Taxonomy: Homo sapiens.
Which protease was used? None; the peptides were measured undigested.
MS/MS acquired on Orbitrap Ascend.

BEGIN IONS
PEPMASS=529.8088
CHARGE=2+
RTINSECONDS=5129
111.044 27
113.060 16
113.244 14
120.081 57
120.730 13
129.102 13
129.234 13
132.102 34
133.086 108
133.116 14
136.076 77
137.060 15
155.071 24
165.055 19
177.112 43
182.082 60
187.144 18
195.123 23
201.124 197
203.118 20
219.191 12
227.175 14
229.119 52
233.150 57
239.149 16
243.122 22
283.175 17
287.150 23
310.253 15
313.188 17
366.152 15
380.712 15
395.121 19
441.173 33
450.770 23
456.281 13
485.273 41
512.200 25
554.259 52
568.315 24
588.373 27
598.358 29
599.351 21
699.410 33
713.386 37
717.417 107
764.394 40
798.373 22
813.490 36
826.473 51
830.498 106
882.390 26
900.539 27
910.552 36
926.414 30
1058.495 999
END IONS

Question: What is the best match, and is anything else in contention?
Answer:
1. DLIEKNLTL (99%)

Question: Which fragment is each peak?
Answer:
y1	132.102
y2	233.150
y5	588.373
y6	717.417
y7	830.498
b2	229.119
b6	713.386
b7	826.473
y6-H2O	699.410
a2	201.124
internal IEKN	485.273